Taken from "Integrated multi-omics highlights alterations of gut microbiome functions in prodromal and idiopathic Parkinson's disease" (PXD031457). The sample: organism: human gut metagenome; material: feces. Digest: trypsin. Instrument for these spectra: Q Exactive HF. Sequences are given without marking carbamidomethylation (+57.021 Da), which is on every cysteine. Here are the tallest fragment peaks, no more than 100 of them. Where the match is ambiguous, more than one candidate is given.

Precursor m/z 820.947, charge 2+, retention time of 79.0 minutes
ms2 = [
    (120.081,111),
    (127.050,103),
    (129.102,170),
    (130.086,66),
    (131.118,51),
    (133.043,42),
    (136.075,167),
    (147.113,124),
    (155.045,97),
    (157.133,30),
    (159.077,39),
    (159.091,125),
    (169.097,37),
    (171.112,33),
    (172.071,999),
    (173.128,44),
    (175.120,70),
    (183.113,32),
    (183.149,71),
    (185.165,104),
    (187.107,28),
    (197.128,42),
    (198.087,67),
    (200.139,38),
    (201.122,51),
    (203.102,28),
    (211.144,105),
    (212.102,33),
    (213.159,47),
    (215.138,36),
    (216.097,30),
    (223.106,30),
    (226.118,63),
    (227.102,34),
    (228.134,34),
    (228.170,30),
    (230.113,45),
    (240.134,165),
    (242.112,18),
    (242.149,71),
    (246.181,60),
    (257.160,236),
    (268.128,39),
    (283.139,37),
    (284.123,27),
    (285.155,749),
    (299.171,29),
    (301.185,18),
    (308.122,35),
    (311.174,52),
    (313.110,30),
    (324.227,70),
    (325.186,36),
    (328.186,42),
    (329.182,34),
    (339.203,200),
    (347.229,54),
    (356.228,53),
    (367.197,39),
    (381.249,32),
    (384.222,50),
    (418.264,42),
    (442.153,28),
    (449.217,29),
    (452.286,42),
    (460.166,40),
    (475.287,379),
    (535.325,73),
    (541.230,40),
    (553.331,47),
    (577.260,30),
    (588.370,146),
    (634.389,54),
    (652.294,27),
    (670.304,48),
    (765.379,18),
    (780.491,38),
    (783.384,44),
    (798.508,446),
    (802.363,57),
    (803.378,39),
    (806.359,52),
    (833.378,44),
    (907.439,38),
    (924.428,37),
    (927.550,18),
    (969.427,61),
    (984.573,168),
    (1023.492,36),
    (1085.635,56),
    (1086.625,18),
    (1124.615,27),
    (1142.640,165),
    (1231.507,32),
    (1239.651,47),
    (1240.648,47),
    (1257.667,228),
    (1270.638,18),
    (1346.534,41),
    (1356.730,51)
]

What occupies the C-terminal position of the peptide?
Lysine (K).

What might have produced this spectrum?
GNLVDGTGEPLIGATVK
P(correct): 0.99

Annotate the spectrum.
y1: 147.113
y2: 246.181
y3: 347.229
y4: 418.264
y5: 475.287
y6: 588.370
y8: 798.508
y9: 927.550
y10: 984.573
y12: 1142.640
y13: 1257.667
y14: 1356.730
b2: 172.071
b3: 285.155
b4: 384.222
y1-18: 129.102
y1-17: 130.086
y2-18: 228.170
y8-18: 780.491
y13-18: 1239.651
y13-17: 1240.648
b2-17: 155.045
b3-17: 268.128
b4-17: 367.197
a3: 257.160
a4: 356.228
int. GT: 159.077
int. IG: 171.112
int. TV-28: 173.128
int. TV-18: 183.113
int. PL-28: 183.149
int. LV-28: 185.165
int. GTG-18: 198.087
int. NL-28: 200.139
int. TV: 201.122
int. PL: 211.144
int. GAT-18: 212.102
int. LV: 213.159
int. GTG: 216.097
int. EP: 227.102
int. NL: 228.134
int. GAT: 230.113
int. IGA: 242.149
int. GEP: 284.123
int. PLI: 324.227
int. LVD: 328.186
int. GATV: 329.182
int. PLIG: 381.249
int. PLIGA: 452.286
int. PLIGAT: 553.331

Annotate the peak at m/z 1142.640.
m/z 1142.640 is identified as y12, representing the last 12 residues (GTGEPLIGATVK), charge 1+.

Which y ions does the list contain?
y1, y2, y3, y4, y5, y6, y8, y9, y10, y12, y13 and y14.

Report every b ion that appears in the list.
b2, b3 and b4.

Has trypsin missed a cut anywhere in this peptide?
Missed cleavages: none.